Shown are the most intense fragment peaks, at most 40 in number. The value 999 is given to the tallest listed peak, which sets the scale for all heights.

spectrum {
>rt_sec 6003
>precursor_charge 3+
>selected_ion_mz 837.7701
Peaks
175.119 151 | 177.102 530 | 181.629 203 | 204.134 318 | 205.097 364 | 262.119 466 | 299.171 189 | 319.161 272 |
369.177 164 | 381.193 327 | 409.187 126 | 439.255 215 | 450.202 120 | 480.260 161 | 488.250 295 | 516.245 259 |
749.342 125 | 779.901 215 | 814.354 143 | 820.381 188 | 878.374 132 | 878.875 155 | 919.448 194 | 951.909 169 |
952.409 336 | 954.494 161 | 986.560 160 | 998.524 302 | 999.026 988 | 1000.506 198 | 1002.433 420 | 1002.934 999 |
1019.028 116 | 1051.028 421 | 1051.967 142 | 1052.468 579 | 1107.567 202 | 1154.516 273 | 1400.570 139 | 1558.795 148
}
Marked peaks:
488.250	a5
516.245	b5
954.494	b9
986.560	y9
998.524	y18^2
Rank 1: FPDGVPLLDPIDDMGIQDQGLKK
Assignment confidence: 60%
Next best: something else (confidence 40%)

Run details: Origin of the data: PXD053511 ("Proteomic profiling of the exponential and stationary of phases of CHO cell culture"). Taxonomy: Cricetulus griseus. Experimental condition: strain: CHO-K1GS (non-antibody producing); material: cell pellet; medium: CD FortiCHO with 4 mM L-glutamine; treatment: cycloheximide before harvest; dose: 100 µg/ml for 5 min; time: 96 h (exponential phase). Protein cleavage by trypsin. Which instrument and fragmentation? Orbitrap Eclipse and HCD.